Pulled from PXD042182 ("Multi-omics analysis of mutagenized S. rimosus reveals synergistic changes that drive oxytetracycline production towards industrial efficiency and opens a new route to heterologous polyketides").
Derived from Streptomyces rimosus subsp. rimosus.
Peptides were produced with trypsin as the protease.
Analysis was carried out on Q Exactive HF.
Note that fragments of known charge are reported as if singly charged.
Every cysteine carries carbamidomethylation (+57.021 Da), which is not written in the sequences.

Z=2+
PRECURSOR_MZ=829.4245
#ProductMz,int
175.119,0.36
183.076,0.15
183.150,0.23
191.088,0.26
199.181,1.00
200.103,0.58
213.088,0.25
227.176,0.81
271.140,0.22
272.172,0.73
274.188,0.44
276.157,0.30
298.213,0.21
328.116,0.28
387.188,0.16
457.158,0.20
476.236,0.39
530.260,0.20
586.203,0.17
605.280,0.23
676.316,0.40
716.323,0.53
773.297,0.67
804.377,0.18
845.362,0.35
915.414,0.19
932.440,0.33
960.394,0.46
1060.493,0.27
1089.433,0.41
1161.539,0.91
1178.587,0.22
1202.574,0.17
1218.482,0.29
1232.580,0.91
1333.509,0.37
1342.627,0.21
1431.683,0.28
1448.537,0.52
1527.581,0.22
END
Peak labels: y2 at 276.157, y4 at 476.236, y5 at 605.280, y6 at 676.316, y7 at 804.377, y8 at 932.440, y9 at 1060.493, y10 at 1161.539, y11 at 1232.580, y13 at 1431.683, b2 at 227.176, b3 at 298.213, y3-H2O at 387.188, y8-NH3 at 915.414, y12-H2O at 1342.627, a2 at 199.181, internal AQ at 200.103, internal AQA at 271.140
Possible sequences:
#1 LIAQATQQQAEAEEK (prob. 99%)
Molecular formula: C69H116N20O27
Intensity explained: 50%
Protein: Large Ala/Glu-rich protein (SRIMR7_12445, A0ABY3YYP5)
Protein positions: 1280-1294
Measured neutral mass: 1656.834 Da